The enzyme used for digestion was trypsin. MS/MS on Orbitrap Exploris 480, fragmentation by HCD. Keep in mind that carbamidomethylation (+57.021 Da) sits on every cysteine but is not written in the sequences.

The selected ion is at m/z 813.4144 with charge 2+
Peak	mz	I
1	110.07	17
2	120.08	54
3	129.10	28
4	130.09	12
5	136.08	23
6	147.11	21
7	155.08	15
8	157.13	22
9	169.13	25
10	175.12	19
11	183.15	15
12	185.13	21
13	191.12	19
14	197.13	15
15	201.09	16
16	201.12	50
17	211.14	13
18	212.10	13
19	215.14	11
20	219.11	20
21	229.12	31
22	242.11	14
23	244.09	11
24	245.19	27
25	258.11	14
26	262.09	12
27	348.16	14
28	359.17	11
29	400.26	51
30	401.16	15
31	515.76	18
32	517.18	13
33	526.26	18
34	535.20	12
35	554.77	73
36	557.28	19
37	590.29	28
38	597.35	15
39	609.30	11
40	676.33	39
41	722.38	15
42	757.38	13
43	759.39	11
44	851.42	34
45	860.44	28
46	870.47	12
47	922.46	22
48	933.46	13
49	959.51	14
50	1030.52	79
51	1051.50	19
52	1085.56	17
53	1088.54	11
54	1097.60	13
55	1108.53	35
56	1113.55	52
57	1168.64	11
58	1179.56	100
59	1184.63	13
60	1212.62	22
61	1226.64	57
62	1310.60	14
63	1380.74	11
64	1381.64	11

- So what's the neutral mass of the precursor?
  1624.814 Da, i.e. (m/z − 1.00728) × 2.

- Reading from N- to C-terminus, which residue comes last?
  Leucine or isoleucine [L/I].

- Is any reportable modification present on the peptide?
  The answer is no.

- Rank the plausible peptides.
  - AITAHDLEAEGAMALL (prob. 99%)

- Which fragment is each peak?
  110.07 Imm-H, 157.13 a2, 185.13 b2, 245.19 y2, 258.11 internal-AEG, 526.26 b10++, 554.77 b11++, 590.29 b12++, 609.30 b6, 722.38 b7, 757.38 y8-H2O, 851.42 b8, 922.46 b9, 1051.50 b10, 1108.53 b11, 1179.56 b12, 1310.60 b13, 1381.64 b14